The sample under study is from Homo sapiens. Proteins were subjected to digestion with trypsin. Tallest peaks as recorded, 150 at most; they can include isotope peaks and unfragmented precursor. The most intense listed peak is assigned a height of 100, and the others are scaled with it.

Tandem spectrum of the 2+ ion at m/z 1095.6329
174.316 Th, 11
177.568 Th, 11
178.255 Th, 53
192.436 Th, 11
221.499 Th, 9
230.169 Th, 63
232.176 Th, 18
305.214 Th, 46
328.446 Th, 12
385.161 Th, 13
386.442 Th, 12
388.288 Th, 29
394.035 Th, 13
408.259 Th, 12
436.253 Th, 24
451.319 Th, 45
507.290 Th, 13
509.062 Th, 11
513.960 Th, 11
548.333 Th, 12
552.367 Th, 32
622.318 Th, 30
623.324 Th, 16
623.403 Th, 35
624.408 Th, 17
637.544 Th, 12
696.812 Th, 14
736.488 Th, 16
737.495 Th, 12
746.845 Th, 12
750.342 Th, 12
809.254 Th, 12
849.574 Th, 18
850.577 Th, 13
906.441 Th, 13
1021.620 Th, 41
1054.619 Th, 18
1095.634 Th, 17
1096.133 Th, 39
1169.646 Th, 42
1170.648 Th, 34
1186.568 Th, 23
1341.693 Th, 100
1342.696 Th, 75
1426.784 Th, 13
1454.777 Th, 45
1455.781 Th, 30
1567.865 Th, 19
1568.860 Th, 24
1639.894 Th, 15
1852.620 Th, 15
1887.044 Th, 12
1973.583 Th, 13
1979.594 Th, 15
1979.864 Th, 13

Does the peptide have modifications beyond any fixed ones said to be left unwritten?
Yes. Modification list: a TMTpro tag on the N-terminus, a TMTpro tag on K4 and a TMTpro tag on K12.

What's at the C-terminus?
It is lysine (K).

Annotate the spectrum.
451.319 -> y1, 552.367 -> y2, 623.403 -> y3, 736.488 -> y4, 849.574 -> y5, 1021.620 -> y7, 436.253 -> b1, 507.290 -> b2, 622.318 -> b3, 1054.619 -> b4, 1169.646 -> b5, 1341.693 -> b7, 1454.777 -> b8, 1567.865 -> b9, 408.259 -> a1, 1426.784 -> a8, 1095.634 -> precursor^2, 548.333 -> int(DK[TMTpro]), 305.214 -> whole tag, 623.324 -> b3 isotope, 624.408 -> y3 isotope, 737.495 -> y4 isotope, 850.577 -> y5 isotope, 1096.133 -> precursor^2 isotope, 1170.648 -> b5 isotope, 1342.696 -> b7 isotope, 1455.781 -> b8 isotope, 1568.860 -> b9 isotope

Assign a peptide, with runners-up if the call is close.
{"[TMTpro]-MADK[TMTpro]DGDLIATK[TMTpro]": "99%"}

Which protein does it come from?
Calumenin (CALU, O43852), residues 162 to 173.

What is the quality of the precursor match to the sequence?
The computed m/z is 1095.6346; the error is therefore -1.6 ppm.

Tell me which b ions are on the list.
b1, b2, b3, b4, b5, b7, b8 and b9.

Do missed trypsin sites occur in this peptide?
1 missed: after K4.